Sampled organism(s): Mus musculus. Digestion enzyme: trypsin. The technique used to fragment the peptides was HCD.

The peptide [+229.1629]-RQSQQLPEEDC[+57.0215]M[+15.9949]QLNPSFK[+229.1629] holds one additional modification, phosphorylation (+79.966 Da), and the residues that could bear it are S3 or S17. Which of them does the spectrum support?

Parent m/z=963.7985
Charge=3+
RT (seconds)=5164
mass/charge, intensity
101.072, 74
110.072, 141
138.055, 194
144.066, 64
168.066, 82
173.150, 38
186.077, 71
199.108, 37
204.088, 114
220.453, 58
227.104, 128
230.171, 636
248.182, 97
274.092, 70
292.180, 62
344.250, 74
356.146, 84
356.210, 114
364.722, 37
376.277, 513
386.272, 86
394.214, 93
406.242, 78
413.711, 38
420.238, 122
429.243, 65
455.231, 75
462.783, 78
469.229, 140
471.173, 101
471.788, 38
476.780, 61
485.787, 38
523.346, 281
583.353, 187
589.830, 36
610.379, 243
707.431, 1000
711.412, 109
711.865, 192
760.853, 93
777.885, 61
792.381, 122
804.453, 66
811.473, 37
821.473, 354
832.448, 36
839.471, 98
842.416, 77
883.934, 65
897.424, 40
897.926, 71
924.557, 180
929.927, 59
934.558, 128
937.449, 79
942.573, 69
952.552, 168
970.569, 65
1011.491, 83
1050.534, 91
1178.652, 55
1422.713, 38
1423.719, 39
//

The modification is located at S3, i.e. [+229.1629]-RQS[+79.9663]QQLPEEDC[+57.0215]M[+15.9949]QLNPSFK[+229.1629]. The assignment to S3 agrees with y3 at 610.379, y4 at 707.431 and y5 at 821.473, while the assignment to S17 does not.

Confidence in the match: near certain
Fragment annotation:
y1 376.277
y2 523.346
y3 610.379
y4 707.431
y5 821.473
y6 934.558
b1 386.272
b5 937.449
b5^2 469.229
b6 1050.534
b10^2 760.853
y5-NH3 804.453
b3-H3PO4 583.353
b3-H3PO4^2 292.180
b4-H3PO4 711.412
b4-H3PO4^2 356.210
b5-H3PO4 839.471
b5-H3PO4^2 420.238
b6-H3PO4 952.552
b6-H3PO4^2 476.780
b8-H3PO4 1178.652
b8-H3PO4^2 589.830
b10-H3PO4 1422.713
b10-H3PO4^2 711.865
internal-PE-CO 199.108
internal-PE 227.104
internal-PEE 356.146
internal-PEED 471.173
imm Q 101.072
cleaved tag 230.171
b10-H3PO4+i 1423.719